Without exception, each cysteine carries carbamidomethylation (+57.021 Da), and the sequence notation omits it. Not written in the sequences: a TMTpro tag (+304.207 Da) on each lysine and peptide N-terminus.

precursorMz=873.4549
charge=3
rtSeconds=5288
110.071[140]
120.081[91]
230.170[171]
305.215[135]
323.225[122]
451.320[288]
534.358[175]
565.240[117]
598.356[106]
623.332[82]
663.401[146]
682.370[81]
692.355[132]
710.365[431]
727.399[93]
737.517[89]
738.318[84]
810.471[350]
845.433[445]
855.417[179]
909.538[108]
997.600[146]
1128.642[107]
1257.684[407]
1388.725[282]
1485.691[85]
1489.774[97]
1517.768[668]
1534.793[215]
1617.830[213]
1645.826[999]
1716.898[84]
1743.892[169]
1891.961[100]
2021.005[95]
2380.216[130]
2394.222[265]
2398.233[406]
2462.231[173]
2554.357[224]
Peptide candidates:
- KMEMEMEQVFEM[Oxidation]K (confidence 99%)
Molecular formula: C95[13C]21H191N19[15N]6O33S4; Measured neutral mass: 2617.343 Da; Residues the ladder does not order: M2-E3, V9-F10
Ion assignments:
ion	m/z
y1	451.320
y2	598.356
y3	727.399
b1	737.517
b3	997.600
b4	1128.642
b5	1257.684
b6	1388.725
b7	1517.768
b8	1645.826
b10	1891.961
b11	2021.005
y2-CH4SO	534.358
y3-CH4SO	663.401
y3-NH3	710.365
y4-CH4SO	810.471
y5-CH4SO	909.538
a7	1489.774
a8	1617.830
imm F	120.081
tag ion	305.215

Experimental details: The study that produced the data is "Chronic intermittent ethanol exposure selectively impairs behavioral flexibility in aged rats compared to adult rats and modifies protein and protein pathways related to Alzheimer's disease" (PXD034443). Organism(s): Rattus norvegicus. Conditions of this sample: material: hippocampus; time: young adult (8 weeks old at start); tmt mix: ethanol gavage and water gavage rats; fraction: 2. Proteolysis: trypsin. Instrument: Q Exactive HF.